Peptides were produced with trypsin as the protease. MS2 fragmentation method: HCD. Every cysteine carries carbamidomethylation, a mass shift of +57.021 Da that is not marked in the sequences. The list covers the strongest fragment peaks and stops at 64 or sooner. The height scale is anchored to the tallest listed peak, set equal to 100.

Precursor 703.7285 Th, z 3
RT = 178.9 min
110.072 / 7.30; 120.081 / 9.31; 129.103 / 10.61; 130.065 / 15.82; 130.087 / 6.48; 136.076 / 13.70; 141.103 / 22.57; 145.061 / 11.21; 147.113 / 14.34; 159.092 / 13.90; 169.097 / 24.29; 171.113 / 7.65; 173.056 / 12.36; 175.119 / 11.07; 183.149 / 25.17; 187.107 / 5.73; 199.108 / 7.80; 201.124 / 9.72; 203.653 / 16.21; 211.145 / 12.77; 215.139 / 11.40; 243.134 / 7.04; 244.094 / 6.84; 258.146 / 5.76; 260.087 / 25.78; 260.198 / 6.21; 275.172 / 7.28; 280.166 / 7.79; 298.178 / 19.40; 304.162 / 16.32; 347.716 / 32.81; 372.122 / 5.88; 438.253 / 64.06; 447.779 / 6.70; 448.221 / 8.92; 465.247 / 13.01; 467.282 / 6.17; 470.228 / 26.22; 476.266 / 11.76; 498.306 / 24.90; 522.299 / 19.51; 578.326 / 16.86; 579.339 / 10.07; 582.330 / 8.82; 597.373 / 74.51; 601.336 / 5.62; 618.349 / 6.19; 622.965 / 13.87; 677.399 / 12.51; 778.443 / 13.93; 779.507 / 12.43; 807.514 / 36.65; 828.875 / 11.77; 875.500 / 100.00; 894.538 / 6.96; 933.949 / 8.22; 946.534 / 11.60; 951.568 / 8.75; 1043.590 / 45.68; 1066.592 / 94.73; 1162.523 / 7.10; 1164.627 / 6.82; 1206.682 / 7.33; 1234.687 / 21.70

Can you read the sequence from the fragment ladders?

Precursor: m/z 703.7285; charge: 3+; neutral mass: 2108.164 Da.

y-ion series, C-terminus onward, starting at 19.018 (water plus a proton):
y1 147.113: +128.095 = K
y2 275.172: +128.059 = Q
y3 465.247: +190.075 = W(+3.99)
y4 578.326: +113.079 = L/I
y5 677.399: +99.073 = V
y6 778.443: +101.044 = T
y7 875.500: +97.057 = P
y8 946.534: +71.034 = A
y9 1043.590: +97.056 = P
Delta (MH+ - last y): 1065.58 = residues not identified by this step

Starting from a proton (1.007), the b series reads from the N-terminus:
b 498.306: +497.299 = residues not identified by this step
b 597.373: +99.067 = V
b 807.514: +210.141 = a gap (could be L/I + P, in either order)
b 894.538: +87.024 = S
b 951.568: +57.030 = G
b 1066.592: +115.024 = D
b 1234.687: +168.095 = a gap (could be A + P, in either order)

From these steps alone: [gap 497.299]V[gap 210.141]SGDPAPTVLW(+3.99)QK. I and L are not distinguished.

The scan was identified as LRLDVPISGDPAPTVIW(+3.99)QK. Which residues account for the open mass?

LRLD weighs 497.296, for the gap of 497.299.
PI weighs 210.137, for the gap of 210.141.
The peptide's calculated mass is 2108.163 Da.

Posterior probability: 0.90
Ion assignments: y7 at 875.500 | b10 at 1066.592 | b5 at 597.373 | y7^2 at 438.253 | y9 at 1043.590 | b7 at 807.514 | b6^2 at 347.716 | internal-PISGD at 470.228 | internal-SGD at 260.087 | internal-PI-CO at 183.149 | b4 at 498.306 | internal-PA at 169.097 | internal-PA-CO at 141.103 | b12 at 1234.687 | y9^2 at 522.299 | internal-PIS at 298.178 | y4 at 578.326 | y1 at 147.113 | y6 at 778.443 | W immonium at 159.092 | y3 at 465.247 | internal-PI at 211.145 | y5 at 677.399 | internal-GD at 173.056 | y8 at 946.534 | internal-SG at 145.061 | y1-H2O at 129.103 | internal-IS at 201.124 | y3-NH3 at 448.221 | b11^2 at 582.330 | b9 at 951.568 | internal-PT at 199.108 | internal-PIS-H2O at 280.166 | internal-PT-CO at 171.113 | a12 at 1206.682 | y2 at 275.172 | b8 at 894.538 | b8^2 at 447.779 | y1-NH3 at 130.087 | b9-H2O^2 at 467.282 | y2-NH3 at 258.146 | internal-PTVIW(+3.99) at 601.336